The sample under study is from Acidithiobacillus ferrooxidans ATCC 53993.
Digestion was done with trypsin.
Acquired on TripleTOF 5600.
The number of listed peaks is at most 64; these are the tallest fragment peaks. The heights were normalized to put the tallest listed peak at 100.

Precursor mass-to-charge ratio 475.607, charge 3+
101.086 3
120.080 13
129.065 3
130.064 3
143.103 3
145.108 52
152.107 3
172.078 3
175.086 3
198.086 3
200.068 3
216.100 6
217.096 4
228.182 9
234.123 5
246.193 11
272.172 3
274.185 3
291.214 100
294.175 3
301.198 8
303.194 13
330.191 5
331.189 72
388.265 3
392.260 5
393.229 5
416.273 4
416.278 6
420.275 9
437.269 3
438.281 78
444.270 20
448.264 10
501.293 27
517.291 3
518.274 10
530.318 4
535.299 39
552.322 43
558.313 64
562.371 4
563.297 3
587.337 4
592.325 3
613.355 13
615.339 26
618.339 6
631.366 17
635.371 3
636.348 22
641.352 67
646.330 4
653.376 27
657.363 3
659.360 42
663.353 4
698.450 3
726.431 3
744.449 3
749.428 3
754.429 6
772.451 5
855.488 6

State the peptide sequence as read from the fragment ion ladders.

A neutral mass of 1423.799 Da follows from the precursor at m/z 475.607 with charge 3+.

In the y series, reading runs from the C-terminus and begins at water plus a proton (19.018):
y1 291.214: +272.196 = K(+144.10)
y2 438.281: +147.067 = F
y3 552.322: +114.041 = N
y4 653.376: +101.054 = T
Step from the last y ion to MH+: 771.43 = an unassigned stretch

Take a proton (1.007) as the start and read the b series from the N-terminus:
b1 331.189: +330.182 = W with the terminal +144.10
b2 444.270: +113.081 = L/I
b3 501.293: +57.023 = G
b4 558.313: +57.020 = G
b5 659.360: +101.047 = T
b6 772.451: +113.091 = L/I

Spectrum assigned to [iTRAQ4plex]-WLGGTLTNFK[iTRAQ4plex] (calc. 1423.807 Da). These steps cannot tell L from I.

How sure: 0.99
Labelled peaks:
mz,ion
291.214,y(1)
438.281,y(2)
331.189,b(1)
641.352,b(5)-H2O
558.313,b(4)
145.108,tag ion
552.322,y(3)
659.360,b(5)
535.299,y(3)-NH3
501.293,b(3)
653.376,y(4)
636.348,y(4)-NH3
444.270,b(2)
631.366,a(5)
120.080,imm F
303.194,a(1)
416.278,a(2)
754.429,b(6)-H2O
855.488,b(7)-H2O
772.451,b(6)
530.318,a(4)
274.185,y(1)-NH3
744.449,a(6)
749.428,y(5)-NH3